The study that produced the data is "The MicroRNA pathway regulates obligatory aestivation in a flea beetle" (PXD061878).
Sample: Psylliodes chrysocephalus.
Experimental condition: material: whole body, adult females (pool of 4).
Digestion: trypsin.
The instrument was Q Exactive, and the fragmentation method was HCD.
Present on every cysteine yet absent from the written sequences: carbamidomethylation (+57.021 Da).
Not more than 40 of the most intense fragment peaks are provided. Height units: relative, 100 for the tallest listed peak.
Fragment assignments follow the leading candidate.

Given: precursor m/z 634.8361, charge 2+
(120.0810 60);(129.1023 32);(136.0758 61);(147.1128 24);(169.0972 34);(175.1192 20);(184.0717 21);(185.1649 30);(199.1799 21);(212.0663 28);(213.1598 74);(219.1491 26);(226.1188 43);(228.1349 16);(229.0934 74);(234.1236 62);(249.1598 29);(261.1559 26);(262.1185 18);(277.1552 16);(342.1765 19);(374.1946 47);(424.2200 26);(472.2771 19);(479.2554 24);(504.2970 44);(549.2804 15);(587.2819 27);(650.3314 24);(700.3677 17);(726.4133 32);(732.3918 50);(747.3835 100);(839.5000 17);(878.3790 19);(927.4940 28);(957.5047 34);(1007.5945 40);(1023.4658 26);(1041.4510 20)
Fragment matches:
- 147.11: y1
- 261.16: y2
- 424.22: y3
- 587.28: y4
- 700.37: y5
- 927.49: y7
- 229.09: b2
- 342.18: b3
- 129.10: y1-H2O
- 212.07: b2-NH3
- 136.08: imm(Y)
Possible peptides:
- NNINLLYYNK | 99%
Modified residues: none | Molecular formula: C58H89N15O17 | Calculated monoisotopic mass: 1267.6561 Da | Explained intensity: 27% | Residues the ladder does not order: N4-L5